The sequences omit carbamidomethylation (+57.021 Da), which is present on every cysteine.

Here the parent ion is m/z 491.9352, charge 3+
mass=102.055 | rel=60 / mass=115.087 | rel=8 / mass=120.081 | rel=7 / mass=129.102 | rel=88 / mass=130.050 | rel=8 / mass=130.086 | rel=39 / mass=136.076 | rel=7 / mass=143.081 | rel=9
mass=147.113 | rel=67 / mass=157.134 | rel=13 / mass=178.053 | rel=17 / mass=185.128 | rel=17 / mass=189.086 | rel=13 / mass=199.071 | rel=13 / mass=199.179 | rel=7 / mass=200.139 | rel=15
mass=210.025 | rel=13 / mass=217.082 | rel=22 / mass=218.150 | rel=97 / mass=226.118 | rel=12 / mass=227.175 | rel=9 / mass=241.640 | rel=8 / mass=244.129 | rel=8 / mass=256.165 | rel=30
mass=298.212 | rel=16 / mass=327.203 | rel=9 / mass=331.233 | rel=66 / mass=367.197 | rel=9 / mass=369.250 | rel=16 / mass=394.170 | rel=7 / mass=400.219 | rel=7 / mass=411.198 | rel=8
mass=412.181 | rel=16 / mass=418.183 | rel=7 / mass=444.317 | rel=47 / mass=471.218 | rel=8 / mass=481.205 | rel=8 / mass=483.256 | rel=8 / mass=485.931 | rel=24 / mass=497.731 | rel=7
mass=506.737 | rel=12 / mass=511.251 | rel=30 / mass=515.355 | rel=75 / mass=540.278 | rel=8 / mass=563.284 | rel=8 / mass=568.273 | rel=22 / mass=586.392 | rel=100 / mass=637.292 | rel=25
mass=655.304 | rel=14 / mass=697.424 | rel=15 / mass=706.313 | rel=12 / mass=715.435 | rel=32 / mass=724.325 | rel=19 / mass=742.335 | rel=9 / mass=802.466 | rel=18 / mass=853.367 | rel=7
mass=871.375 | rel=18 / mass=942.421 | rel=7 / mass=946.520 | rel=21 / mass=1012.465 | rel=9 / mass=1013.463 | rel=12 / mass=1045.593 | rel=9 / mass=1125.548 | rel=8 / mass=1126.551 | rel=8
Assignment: QGDKVGSSEAALLAK
Conf.: 99%
Also possible: -
Modified residues: none
Elemental formula: C62H108N18O23
Precursor error: +0.2 ppm
Backbone bonds with an ion: 10 of 14
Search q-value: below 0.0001
Measured neutral mass: 1472.784 Da
Annotation:
mass=102.055 | rel=60 | ann=immonium E / mass=115.087 | rel=8 | ann=int. AA-CO / mass=120.081 | rel=7 | ann=unknown / mass=129.102 | rel=88 | ann=y1-H2O / mass=130.050 | rel=8 | ann=unknown / mass=130.086 | rel=39 | ann=y1-NH3 / mass=136.076 | rel=7 | ann=unknown / mass=143.081 | rel=9 | ann=int. AA
mass=147.113 | rel=67 | ann=y1 / mass=157.134 | rel=13 | ann=int. AL-CO / mass=178.053 | rel=17 | ann=unknown / mass=185.128 | rel=17 | ann=int. AL / mass=189.086 | rel=13 | ann=int. SE-CO / mass=199.071 | rel=13 | ann=int. SE-H2O / mass=199.179 | rel=7 | ann=int. LL-CO / mass=200.139 | rel=15 | ann=y2-H2O
mass=210.025 | rel=13 | ann=unknown / mass=217.082 | rel=22 | ann=int. SE / mass=218.150 | rel=97 | ann=y2 / mass=226.118 | rel=12 | ann=unknown / mass=227.175 | rel=9 | ann=int. LL / mass=241.640 | rel=8 | ann=unknown / mass=244.129 | rel=8 | ann=int. DK / mass=256.165 | rel=30 | ann=int. AAL
mass=298.212 | rel=16 | ann=int. ALL / mass=327.203 | rel=9 | ann=unknown / mass=331.233 | rel=66 | ann=y3 / mass=367.197 | rel=9 | ann=unknown / mass=369.250 | rel=16 | ann=int. AALL / mass=394.170 | rel=7 | ann=unknown / mass=400.219 | rel=7 | ann=int. GDKV / mass=411.198 | rel=8 | ann=b4-H2O
mass=412.181 | rel=16 | ann=b4-NH3 / mass=418.183 | rel=7 | ann=unknown / mass=444.317 | rel=47 | ann=y4 / mass=471.218 | rel=8 | ann=b10-H2O++ / mass=481.205 | rel=8 | ann=unknown / mass=483.256 | rel=8 | ann=unknown / mass=485.931 | rel=24 | ann=precursor-H2O+++ / mass=497.731 | rel=7 | ann=unknown
mass=506.737 | rel=12 | ann=b11-H2O++ / mass=511.251 | rel=30 | ann=b5-NH3 / mass=515.355 | rel=75 | ann=y5 / mass=540.278 | rel=8 | ann=unknown / mass=563.284 | rel=8 | ann=b12-H2O++ / mass=568.273 | rel=22 | ann=b6-NH3 / mass=586.392 | rel=100 | ann=y6 / mass=637.292 | rel=25 | ann=unknown
mass=655.304 | rel=14 | ann=b7-NH3 / mass=697.424 | rel=15 | ann=y7-H2O / mass=706.313 | rel=12 | ann=unknown / mass=715.435 | rel=32 | ann=y7 / mass=724.325 | rel=19 | ann=unknown / mass=742.335 | rel=9 | ann=b8-NH3 / mass=802.466 | rel=18 | ann=y8 / mass=853.367 | rel=7 | ann=unknown
mass=871.375 | rel=18 | ann=b9-NH3 / mass=942.421 | rel=7 | ann=b10-NH3 / mass=946.520 | rel=21 | ann=y10 / mass=1012.465 | rel=9 | ann=b11-H2O / mass=1013.463 | rel=12 | ann=b11-H2O iso1 / mass=1045.593 | rel=9 | ann=y11 / mass=1125.548 | rel=8 | ann=b12-H2O / mass=1126.551 | rel=8 | ann=b12-H2O iso1

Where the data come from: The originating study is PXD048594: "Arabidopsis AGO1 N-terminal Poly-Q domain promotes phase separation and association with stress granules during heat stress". Derived from Arabidopsis thaliana. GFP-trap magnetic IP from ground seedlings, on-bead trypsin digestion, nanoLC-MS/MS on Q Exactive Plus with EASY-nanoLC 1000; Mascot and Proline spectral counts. Recorded for this sample: material: seedlings, GFP immunoprecipitate. Digestion was done with trypsin. The data come from Q Exactive Plus.